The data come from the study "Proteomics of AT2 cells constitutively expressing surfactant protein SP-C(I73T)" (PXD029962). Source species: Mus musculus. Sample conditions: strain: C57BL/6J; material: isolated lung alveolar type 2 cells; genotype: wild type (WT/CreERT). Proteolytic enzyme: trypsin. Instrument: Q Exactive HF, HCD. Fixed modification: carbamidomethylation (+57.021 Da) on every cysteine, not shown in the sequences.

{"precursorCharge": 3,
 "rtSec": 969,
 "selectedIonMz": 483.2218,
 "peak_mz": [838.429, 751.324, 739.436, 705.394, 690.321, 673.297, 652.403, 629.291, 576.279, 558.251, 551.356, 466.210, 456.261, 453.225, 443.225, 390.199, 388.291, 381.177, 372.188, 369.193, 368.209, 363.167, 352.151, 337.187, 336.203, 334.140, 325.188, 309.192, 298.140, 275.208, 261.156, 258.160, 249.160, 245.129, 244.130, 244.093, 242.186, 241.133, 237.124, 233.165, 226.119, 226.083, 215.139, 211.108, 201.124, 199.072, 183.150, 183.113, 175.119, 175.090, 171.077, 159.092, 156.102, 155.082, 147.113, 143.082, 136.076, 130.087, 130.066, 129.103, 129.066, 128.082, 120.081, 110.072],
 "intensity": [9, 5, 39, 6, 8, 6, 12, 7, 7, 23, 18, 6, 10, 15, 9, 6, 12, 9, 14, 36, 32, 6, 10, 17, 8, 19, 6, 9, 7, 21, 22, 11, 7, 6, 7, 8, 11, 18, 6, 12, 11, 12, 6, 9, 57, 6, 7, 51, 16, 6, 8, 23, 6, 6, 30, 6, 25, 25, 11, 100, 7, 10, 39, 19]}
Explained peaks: 147.113: y1 +K; 261.156: y2 +N; 390.199: y3 +E; 576.279: y4 +W; 690.321: y5 +N; 443.225: b4; 558.251: b5 +D; 629.291: b6 +A; 129.103: y1-H2O; 130.087: y1-NH3; 244.130: y2-NH3; 372.188: y3-H2O; 673.297: y5-NH3; 183.113: b2-NH3; 159.092: imm W
Shortlist:
  KANEDAENWENK (confident)
Modified residues: none | Monoisotopic mass: 1446.6375 Da | Bonds covered: 8 of 11 | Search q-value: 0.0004 | Protein: Testis-specific gene 10 protein (Tsga10, Q6NY15) | Organism: Mus musculus | Precursor neutral mass: 1446.644 Da | Order not shown by the fragments: K1-E4